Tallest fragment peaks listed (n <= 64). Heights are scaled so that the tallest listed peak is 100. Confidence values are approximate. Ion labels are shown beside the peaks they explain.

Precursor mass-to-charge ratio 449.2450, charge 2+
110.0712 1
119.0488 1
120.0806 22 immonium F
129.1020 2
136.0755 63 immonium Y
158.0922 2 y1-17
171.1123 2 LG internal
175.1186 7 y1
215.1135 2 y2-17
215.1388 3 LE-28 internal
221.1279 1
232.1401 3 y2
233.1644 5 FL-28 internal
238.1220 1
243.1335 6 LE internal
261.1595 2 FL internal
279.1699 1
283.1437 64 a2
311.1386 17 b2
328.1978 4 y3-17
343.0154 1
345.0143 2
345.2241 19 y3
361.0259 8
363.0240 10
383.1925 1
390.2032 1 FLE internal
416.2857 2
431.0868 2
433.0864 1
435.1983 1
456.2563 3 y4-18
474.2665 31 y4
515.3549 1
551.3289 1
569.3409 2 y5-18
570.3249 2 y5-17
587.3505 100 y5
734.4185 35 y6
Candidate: YFLELGR (confident, 99%)
Modifications: none | Formula: C43H64N10O11 | Share of listed intensity explained: 91% | Bonds covered: 6 of 6 | Source protein: E3 ubiquitin-protein ligase RNF217 (RNF217, Q8TC41) | Position in protein: 332-338 | Measured neutral mass: 896.475 Da

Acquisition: Source species: Homo sapiens. The study asks how the lysosomal protein TMEM55B coordinates cellular responses to oxidative stress. GFP-tagged TMEM55B (wild type or the PPXY-motif mutant P66A) was immunoprecipitated from U2OS cells treated with or without sodium arsenite, and the interactors and ubiquitination sites of TMEM55B were identified by mass spectrometry. Recorded for this sample: strain: U2OS; material: cells; genotype: overexpression of TMEM55B-GFP; extract: GFP immunoprecipitation, gel bands. The digestion used trypsin. Which instrument and fragmentation? Orbitrap Fusion Lumos and HCD.